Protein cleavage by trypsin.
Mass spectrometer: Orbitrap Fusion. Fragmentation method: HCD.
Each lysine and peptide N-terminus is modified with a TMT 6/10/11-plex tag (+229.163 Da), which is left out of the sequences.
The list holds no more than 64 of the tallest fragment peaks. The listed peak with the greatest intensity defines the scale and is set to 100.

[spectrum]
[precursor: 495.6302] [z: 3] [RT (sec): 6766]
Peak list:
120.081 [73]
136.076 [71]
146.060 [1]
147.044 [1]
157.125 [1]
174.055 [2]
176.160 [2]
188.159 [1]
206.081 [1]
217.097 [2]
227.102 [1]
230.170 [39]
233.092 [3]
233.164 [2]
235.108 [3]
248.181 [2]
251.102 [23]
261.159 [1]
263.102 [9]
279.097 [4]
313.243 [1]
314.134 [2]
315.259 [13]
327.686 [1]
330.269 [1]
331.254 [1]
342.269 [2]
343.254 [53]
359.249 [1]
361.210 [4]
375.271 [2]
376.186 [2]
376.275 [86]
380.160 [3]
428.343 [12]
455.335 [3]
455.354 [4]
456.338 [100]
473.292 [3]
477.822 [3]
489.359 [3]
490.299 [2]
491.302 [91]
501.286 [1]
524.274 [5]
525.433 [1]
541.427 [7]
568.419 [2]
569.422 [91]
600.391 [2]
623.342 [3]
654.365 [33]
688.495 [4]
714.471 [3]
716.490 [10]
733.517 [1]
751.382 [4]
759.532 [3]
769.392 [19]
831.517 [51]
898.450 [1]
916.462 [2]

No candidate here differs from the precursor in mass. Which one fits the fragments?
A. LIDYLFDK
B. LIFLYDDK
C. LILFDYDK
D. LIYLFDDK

Answer: C, LILFDYDK.

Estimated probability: 0.99
Annotated peaks: {"imm. F": 120.08, "imm. Y": 136.08, "cleaved tag": 230.17, "internal LF-CO": 233.16, "internal FD-CO": 235.11, "internal DY-CO": 251.10, "internal LF": 261.16, "internal FD": 263.10, "internal DY": 279.10, "a(1)": 315.26, "y(3)++": 327.69, "b(1)": 343.25, "y(1)-NH3": 359.25, "internal LFD": 376.19, "y(1)": 376.28, "a(2)": 428.34, "b(2)": 456.34, "y(2)-H2O": 473.29, "y(2)": 491.30, "a(3)": 541.43, "b(3)": 569.42, "y(3)": 654.37, "a(4)": 688.50, "b(4)": 716.49, "y(4)-H2O": 751.38, "y(4)": 769.39, "b(5)": 831.52, "y(5)-H2O": 898.45, "y(5)": 916.46}